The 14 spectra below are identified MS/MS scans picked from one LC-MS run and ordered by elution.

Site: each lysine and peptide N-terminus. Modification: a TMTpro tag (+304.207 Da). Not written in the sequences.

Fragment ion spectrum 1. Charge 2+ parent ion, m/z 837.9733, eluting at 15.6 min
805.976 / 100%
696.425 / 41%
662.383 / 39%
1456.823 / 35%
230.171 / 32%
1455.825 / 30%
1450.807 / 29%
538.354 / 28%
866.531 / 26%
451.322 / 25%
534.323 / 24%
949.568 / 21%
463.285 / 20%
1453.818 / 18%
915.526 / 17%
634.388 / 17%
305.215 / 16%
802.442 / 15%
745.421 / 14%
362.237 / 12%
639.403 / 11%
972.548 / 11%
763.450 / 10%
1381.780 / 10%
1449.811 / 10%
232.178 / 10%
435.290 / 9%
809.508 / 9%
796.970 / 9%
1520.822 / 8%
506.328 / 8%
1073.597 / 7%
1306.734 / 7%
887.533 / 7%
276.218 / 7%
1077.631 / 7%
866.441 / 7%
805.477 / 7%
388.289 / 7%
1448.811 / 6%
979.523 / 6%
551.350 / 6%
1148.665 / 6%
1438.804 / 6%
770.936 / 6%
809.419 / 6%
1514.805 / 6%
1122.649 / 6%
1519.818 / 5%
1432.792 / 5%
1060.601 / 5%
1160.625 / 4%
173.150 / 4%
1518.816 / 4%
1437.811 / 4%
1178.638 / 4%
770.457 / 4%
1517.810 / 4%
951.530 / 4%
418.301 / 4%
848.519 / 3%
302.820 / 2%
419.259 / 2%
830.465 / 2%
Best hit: GTAQM[Oxidation]GLGTSK - 0.99
Peak assignments:
- 305.215: tag ion
- 362.237: b1
- 435.290: a2
- 451.322: y1
- 463.285: b2
- 506.328: a3
- 534.323: b3
- 538.354: y2
- 634.388: a4
- 639.403: y3
- 662.383: b4
- 696.425: y4
- 745.421: b5-CH4SO
- 802.442: b6-CH4SO
- 805.976: parent-CH4SO(2+)
- 809.419: b5
- 809.508: y5
- 848.519: y6-H2O
- 866.441: b6
- 866.531: y6
- 915.526: b7-CH4SO
- 949.568: y7-CH4SO
- 951.530: a7
- 972.548: b8-CH4SO
- 979.523: b7
- 1073.597: b9-CH4SO
- 1077.631: y8-CH4SO
- 1148.665: y9-CH4SO
- 1160.625: b10-CH4SO

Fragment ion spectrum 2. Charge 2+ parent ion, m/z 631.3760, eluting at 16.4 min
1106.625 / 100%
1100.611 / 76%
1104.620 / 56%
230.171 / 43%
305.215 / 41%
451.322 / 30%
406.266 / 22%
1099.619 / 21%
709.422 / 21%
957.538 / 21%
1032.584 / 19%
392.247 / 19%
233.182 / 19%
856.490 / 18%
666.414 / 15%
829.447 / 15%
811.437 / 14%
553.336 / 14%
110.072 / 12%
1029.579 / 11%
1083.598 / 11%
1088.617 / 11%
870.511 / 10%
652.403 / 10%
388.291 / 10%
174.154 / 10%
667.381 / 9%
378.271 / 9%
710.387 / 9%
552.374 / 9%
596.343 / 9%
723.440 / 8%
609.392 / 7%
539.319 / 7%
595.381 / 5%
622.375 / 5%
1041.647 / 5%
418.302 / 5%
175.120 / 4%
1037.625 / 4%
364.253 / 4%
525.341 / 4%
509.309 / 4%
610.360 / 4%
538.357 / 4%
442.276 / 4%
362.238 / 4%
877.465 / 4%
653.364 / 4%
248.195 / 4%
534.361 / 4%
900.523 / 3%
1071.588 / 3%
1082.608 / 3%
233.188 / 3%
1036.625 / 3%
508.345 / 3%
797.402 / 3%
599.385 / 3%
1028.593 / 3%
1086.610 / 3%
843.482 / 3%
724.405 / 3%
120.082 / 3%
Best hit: GFSGGTK - 0.90
Peak assignments:
- 120.082: imm F
- 305.215: tag ion
- 362.238: b1
- 451.322: y1
- 509.309: b2
- 534.361: y2-H2O
- 552.374: y2
- 596.343: b3
- 609.392: y3
- 622.375: parent-H2O(2+)
- 653.364: b4
- 666.414: y4
- 710.387: b5
- 811.437: b6
- 900.523: y6

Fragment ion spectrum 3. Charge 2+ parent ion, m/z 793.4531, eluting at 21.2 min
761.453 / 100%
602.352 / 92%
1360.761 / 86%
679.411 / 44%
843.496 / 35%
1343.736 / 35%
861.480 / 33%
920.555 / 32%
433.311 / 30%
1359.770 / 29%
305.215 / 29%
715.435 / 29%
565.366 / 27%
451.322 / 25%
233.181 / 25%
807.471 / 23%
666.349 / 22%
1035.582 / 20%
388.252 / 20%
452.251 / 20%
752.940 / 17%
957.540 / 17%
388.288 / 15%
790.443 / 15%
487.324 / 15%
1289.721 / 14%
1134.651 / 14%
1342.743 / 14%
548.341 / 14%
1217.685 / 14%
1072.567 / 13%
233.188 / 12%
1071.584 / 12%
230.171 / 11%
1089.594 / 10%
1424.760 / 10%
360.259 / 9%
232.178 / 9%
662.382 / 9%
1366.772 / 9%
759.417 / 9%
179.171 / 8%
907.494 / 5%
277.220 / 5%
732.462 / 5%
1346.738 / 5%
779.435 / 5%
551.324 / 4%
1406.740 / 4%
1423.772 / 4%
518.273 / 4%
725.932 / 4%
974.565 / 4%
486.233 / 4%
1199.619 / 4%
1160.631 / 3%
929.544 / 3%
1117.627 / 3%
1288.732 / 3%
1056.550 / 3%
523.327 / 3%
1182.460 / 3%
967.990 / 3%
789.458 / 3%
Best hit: M[Oxidation]VDLQNNK - 0.99
Peak assignments:
- 305.215: tag ion
- 433.311: y1-H2O
- 451.322: y1
- 452.251: b1
- 487.324: b2-CH4SO
- 523.327: a2
- 548.341: y2-NH3
- 551.324: b2
- 565.366: y2
- 602.352: b3-CH4SO
- 662.382: y3-NH3
- 666.349: b3
- 679.411: y3
- 715.435: b4-CH4SO
- 761.453: parent-CH4SO(2+)
- 779.435: b4
- 789.458: y4-H2O
- 790.443: y4-NH3
- 807.471: y4
- 843.496: b5-CH4SO
- 907.494: b5
- 920.555: y5
- 957.540: b6-CH4SO
- 1035.582: y6
- 1071.584: b7-CH4SO
- 1117.627: y7-NH3
- 1134.651: y7

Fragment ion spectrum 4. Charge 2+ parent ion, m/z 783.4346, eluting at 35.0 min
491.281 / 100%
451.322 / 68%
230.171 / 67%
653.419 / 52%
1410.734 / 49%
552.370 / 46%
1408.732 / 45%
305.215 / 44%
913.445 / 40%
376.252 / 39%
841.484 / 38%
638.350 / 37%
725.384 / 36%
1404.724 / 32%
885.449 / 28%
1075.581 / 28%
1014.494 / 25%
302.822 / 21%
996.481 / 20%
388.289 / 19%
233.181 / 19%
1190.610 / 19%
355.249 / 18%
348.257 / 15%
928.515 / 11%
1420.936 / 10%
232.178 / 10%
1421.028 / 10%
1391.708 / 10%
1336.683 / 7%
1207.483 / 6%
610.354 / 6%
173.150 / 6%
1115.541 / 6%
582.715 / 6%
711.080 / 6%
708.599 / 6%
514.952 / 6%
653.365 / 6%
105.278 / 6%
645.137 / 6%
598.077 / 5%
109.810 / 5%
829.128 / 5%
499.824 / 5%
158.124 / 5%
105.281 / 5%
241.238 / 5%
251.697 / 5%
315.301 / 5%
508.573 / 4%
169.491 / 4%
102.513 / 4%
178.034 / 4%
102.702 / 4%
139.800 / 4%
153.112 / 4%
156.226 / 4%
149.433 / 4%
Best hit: ADFSGMTTK - 0.99
Peak assignments:
- 305.215: tag ion
- 348.257: a1
- 376.252: b1
- 451.322: y1
- 491.281: b2
- 552.370: y2
- 610.354: a3
- 638.350: b3
- 653.419: y3
- 725.384: b4
- 841.484: y5
- 885.449: a6
- 913.445: b6
- 928.515: y6
- 996.481: b7-H2O
- 1014.494: b7
- 1075.581: y7
- 1115.541: b8
- 1190.610: y8

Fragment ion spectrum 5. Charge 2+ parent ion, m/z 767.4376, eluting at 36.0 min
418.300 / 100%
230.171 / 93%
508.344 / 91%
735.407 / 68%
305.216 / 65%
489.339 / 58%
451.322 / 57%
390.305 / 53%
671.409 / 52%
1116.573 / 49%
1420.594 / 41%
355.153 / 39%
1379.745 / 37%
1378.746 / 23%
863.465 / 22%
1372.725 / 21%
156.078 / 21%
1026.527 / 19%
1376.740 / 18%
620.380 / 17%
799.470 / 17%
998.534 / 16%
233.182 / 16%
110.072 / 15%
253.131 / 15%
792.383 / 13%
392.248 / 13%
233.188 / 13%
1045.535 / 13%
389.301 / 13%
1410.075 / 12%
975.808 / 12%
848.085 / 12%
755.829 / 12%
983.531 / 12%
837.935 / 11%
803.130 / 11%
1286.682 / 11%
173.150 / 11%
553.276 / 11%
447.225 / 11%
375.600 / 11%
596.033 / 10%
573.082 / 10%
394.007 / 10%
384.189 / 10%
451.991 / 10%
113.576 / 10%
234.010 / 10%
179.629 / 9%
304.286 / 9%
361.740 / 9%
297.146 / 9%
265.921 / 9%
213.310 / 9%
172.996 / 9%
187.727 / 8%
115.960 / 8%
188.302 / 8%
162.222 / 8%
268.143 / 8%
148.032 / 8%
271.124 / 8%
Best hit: IAMDQYGK - 0.99
Peak assignments:
- 305.216: tag ion
- 390.305: a1
- 418.300: b1
- 451.322: y1
- 489.339: b2
- 508.344: y2
- 620.380: b3
- 671.409: y3
- 735.407: b4
- 799.470: y4
- 863.465: b5
- 998.534: a6
- 1026.527: b6
- 1045.535: y6
- 1116.573: y7

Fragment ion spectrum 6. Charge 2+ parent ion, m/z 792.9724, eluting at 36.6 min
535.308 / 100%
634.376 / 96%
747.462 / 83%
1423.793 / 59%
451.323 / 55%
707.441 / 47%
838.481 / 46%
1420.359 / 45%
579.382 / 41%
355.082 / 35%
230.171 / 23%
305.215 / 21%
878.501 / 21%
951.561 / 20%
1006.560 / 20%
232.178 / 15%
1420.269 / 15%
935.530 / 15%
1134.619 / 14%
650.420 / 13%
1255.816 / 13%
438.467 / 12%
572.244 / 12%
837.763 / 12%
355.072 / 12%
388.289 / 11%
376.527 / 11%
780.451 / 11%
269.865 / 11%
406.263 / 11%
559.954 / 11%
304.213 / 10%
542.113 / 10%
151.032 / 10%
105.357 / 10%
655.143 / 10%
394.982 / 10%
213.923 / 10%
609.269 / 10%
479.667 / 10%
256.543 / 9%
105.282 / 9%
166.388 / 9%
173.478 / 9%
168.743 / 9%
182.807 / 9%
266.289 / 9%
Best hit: TEVLMGAQK - 0.99
Peak assignments:
- 305.215: tag ion
- 406.263: b1
- 451.323: y1
- 535.308: b2
- 579.382: y2
- 634.376: b3
- 650.420: y3
- 707.441: y4
- 747.462: b4
- 838.481: y5
- 878.501: b5
- 935.530: b6
- 951.561: y6
- 1006.560: b7
- 1134.619: b8

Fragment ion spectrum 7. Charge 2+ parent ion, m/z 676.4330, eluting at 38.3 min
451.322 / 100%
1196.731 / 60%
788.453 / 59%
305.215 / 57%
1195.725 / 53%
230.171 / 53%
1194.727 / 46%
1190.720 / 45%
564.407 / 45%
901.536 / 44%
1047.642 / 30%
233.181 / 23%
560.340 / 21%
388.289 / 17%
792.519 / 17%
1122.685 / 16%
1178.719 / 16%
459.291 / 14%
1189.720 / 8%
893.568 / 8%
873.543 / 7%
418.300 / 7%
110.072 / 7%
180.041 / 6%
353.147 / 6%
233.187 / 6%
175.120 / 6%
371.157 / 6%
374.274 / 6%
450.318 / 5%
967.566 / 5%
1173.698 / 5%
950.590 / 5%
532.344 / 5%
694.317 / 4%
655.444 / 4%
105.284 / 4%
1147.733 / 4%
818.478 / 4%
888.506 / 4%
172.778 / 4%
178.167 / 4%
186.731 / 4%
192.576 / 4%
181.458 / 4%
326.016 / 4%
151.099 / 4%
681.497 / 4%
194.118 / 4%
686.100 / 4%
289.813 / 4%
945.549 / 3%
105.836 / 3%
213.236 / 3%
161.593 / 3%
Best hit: PGTDLLK - 0.95
Peak assignments:
- 305.215: tag ion
- 374.274: a1
- 451.322: y1
- 459.291: b2
- 532.344: a3
- 560.340: b3
- 564.407: y2
- 788.453: b5
- 792.519: y4
- 873.543: a6
- 893.568: y5
- 901.536: b6
- 950.590: y6

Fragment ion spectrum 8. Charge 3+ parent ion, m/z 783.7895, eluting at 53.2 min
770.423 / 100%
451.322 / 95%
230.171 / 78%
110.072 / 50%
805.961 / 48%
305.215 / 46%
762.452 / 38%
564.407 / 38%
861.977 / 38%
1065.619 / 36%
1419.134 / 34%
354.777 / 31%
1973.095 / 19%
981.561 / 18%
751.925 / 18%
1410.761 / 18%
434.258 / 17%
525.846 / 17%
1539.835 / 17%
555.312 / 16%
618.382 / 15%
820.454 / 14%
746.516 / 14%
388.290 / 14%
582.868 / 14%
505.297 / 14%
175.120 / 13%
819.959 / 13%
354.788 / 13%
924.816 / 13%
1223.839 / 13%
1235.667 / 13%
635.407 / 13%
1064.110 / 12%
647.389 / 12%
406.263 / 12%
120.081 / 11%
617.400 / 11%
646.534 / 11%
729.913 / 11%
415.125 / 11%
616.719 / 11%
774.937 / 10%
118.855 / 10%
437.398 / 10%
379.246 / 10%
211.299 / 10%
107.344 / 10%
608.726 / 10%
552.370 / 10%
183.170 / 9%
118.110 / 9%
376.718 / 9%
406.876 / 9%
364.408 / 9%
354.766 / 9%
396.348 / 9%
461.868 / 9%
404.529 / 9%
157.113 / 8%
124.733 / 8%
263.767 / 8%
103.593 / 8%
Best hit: EALKNEMDVM[Oxidation]IK - 0.99
Peak assignments:
- 305.215: tag ion
- 406.263: a1
- 434.258: b1
- 451.322: y1
- 505.297: b2
- 525.846: b4(2+)
- 564.407: y2
- 582.868: b5(2+)
- 618.382: b3
- 647.389: b6(2+)
- 746.516: y4-CH4SO
- 762.452: parent-CH4SO(3+)
- 770.423: b8(2+)
- 819.959: b9(2+)
- 820.454: b9(2+) isotope
- 1235.667: y8-CH4SO
- 1539.835: b8

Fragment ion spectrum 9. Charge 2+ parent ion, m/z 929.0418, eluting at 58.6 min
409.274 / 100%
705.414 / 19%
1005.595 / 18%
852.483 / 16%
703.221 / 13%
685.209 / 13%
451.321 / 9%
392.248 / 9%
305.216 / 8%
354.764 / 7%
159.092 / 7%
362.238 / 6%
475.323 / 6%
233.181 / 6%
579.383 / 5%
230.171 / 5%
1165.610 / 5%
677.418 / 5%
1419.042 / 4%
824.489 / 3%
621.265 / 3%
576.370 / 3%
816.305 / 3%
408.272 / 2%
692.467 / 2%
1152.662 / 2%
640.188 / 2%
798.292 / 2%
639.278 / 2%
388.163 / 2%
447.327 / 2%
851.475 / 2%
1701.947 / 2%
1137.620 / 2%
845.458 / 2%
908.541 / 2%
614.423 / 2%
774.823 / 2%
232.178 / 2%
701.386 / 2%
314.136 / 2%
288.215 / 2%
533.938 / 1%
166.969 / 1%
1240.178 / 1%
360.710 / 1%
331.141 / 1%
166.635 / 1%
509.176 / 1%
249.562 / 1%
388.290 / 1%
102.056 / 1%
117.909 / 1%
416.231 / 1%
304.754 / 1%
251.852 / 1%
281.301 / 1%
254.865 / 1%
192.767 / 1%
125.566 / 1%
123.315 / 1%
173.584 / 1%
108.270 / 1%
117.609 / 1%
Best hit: GLTEFPSELQK - 0.99
Peak assignments:
- 102.056: imm E
- 305.216: tag ion
- 314.136: internal PSE
- 362.238: b1
- 447.327: a2
- 451.321: y1
- 475.323: b2
- 576.370: b3
- 579.383: y2
- 677.418: a4
- 692.467: y3
- 705.414: b4
- 824.489: a5
- 852.483: b5
- 908.541: y5
- 1005.595: y6
- 1137.620: a8
- 1152.662: y7
- 1165.610: b8

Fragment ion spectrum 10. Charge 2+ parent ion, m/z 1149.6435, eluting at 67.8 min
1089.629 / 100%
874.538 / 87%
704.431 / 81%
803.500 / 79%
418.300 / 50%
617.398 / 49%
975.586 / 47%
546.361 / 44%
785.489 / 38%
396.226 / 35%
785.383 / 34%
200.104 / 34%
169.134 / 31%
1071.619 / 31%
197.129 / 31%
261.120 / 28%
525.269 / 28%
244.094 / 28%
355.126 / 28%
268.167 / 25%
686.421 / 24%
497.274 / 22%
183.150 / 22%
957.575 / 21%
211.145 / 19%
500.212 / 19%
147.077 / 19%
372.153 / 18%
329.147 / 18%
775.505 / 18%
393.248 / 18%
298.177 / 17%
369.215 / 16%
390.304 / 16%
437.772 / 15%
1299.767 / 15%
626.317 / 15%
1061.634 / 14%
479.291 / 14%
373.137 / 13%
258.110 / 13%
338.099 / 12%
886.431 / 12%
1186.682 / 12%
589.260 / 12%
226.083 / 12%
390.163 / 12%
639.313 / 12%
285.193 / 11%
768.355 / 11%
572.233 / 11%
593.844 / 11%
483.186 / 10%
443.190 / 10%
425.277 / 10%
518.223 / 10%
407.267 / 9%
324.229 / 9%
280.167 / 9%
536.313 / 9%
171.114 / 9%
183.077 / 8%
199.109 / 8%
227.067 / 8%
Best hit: IQASVATNPIITPVAQENQ - 0.99
Peak assignments:
- 147.077: y1
- 169.134: internal PV-CO
- 171.114: internal VA
- 183.150: internal PI-CO
- 197.129: internal PV
- 199.109: internal TP
- 200.104: internal QA
- 211.145: internal PI
- 244.094: y2-NH3
- 258.110: internal QE
- 261.120: y2
- 268.167: internal PVA
- 280.167: internal TPV-H2O
- 298.177: internal TPV
- 324.229: internal PII
- 329.147: internal AQE
- 369.215: internal TPVA
- 372.153: y3-H2O
- 373.137: y3-NH3
- 390.163: y3
- 390.304: a1
- 396.226: internal PVAQ
- 418.300: b1
- 425.277: internal PIIT
- 443.190: internal AQEN
- 500.212: y4-H2O
- 518.223: y4
- 525.269: internal PVAQE
- 546.361: b2
- 572.233: y5-NH3
- 589.260: y5
- 617.398: b3
- 639.313: internal PVAQEN
- 686.421: b4-H2O
- 704.431: b4
- 768.355: y7-NH3
- 775.505: a5
- 785.383: y7
- 785.489: b5-H2O
- 803.500: b5
- 874.538: b6
- 886.431: y8
- 957.575: b7-H2O
- 975.586: b7
- 1061.634: a8
- 1071.619: b8-H2O
- 1089.629: b8
- 1186.682: b9
- 1299.767: b10

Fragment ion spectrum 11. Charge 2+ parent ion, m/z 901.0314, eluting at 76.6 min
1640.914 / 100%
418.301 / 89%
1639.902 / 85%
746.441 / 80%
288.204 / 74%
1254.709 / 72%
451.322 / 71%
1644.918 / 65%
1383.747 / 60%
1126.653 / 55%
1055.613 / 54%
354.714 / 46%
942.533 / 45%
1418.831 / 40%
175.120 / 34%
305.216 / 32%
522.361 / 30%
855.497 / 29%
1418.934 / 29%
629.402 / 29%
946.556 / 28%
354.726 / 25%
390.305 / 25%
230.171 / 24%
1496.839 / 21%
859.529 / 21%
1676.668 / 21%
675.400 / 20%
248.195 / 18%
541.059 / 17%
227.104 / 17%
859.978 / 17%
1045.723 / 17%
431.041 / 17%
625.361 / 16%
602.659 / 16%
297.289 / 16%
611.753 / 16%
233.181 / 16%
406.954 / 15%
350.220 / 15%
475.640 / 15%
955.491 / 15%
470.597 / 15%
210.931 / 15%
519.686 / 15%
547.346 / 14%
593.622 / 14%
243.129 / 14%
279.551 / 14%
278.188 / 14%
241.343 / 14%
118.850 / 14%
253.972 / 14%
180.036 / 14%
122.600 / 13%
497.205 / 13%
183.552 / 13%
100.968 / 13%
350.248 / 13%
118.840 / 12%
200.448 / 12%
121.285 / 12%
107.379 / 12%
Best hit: LEQALSPEVLELR - 0.99
Peak assignments:
- 175.120: y1
- 227.104: internal PE
- 288.204: y2
- 305.216: tag ion
- 390.305: a1
- 418.301: b1
- 547.346: b2
- 629.402: y5
- 675.400: b3
- 746.441: b4
- 855.497: y7
- 859.529: b5
- 942.533: y8
- 946.556: b6
- 1055.613: y9
- 1126.653: y10
- 1254.709: y11
- 1383.747: y12

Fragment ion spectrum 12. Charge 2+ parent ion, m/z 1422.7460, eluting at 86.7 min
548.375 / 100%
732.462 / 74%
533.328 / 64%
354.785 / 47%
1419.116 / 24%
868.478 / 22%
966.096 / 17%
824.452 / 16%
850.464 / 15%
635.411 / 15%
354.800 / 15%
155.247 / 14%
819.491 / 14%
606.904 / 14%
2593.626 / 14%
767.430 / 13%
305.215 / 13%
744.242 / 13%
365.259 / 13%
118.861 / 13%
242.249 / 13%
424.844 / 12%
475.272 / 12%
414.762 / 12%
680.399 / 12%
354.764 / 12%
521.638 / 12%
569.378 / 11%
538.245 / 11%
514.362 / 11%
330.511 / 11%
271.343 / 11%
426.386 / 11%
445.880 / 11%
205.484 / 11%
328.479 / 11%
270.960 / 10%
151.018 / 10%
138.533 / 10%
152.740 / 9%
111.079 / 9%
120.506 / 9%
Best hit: IDFSTPFQVEEVDDVSPSPK - 0.90
Peak assignments:
- 305.215: tag ion
- 533.328: b2
- 548.375: y2
- 635.411: y3
- 680.399: b3
- 732.462: y4
- 767.430: b4
- 819.491: y5
- 850.464: b5-H2O
- 868.478: b5

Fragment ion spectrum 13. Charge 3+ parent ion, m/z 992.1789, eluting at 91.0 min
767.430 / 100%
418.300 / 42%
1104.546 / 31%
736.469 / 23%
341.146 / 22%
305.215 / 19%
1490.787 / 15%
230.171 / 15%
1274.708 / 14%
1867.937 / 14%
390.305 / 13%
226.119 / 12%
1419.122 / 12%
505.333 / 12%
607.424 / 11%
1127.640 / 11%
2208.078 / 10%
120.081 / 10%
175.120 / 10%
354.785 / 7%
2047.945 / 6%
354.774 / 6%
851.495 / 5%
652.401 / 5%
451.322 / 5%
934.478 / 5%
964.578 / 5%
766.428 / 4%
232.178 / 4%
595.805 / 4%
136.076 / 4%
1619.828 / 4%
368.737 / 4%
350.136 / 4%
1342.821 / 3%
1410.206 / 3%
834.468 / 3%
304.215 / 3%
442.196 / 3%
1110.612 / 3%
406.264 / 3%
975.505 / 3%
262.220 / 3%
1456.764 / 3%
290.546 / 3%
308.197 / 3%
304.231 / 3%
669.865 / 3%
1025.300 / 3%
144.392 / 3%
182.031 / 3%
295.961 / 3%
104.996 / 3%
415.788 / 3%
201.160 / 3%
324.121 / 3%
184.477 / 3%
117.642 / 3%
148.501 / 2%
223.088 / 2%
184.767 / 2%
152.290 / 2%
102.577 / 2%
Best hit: ISFDPQDTFESEFYLDEKR - 0.99
Peak assignments:
- 120.081: imm F
- 136.076: imm Y
- 175.120: y1
- 226.119: internal PQ
- 304.215: y2(2+)
- 305.215: tag ion
- 341.146: internal DPQ
- 350.136: internal SFD
- 368.737: y3(2+)
- 390.305: a1
- 418.300: b1
- 442.196: internal PQDT
- 505.333: b2
- 607.424: y2
- 652.401: b3
- 736.469: y3
- 767.430: b4
- 834.468: y4-NH3
- 851.495: y4
- 934.478: y12(2+)
- 964.578: y5
- 975.505: b6-NH3
- 1104.546: y15(2+)
- 1110.612: y6-NH3
- 1127.640: y6
- 1274.708: y7
- 1490.787: y9
- 1619.828: y10
- 1867.937: y12
- 2208.078: y15

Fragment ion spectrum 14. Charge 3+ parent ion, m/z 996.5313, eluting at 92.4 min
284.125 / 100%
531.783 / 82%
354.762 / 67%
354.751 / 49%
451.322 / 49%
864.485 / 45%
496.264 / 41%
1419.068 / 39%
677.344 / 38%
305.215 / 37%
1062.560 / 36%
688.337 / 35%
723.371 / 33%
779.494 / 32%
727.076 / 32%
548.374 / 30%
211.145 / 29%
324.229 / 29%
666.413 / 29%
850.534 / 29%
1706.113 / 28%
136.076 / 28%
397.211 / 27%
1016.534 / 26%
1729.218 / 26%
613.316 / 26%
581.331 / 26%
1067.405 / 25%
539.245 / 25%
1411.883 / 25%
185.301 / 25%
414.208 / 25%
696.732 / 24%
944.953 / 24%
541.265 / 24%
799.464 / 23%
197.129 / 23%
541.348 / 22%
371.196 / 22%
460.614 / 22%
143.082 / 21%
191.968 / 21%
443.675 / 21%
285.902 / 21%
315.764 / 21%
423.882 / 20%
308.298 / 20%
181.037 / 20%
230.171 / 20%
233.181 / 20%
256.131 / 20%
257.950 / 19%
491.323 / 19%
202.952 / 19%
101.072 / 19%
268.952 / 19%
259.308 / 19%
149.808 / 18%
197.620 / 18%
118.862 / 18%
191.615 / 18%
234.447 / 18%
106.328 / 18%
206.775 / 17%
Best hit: HVDTAYAYQVEEEIGQAIQSK - 0.90
Peak assignments:
- 101.072: imm Q
- 136.076: imm Y
- 305.215: tag ion
- 451.322: y1
- 496.264: b6(2+)
- 531.783: b7(2+)
- 541.348: b2
- 613.316: b8(2+)
- 666.413: y3
- 677.344: b9(2+)
- 779.494: y4
- 850.534: y5
- 1062.560: b7

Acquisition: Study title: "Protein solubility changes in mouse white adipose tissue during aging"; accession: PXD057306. The sample derives from Mus musculus. The sample: run type: fraction series; material: white adipose tissue; fraction: basic pH reverse phase fraction 34. Proteins were cut into peptides with trypsin. MS instrument: Q Exactive HF | fragmentation: HCD.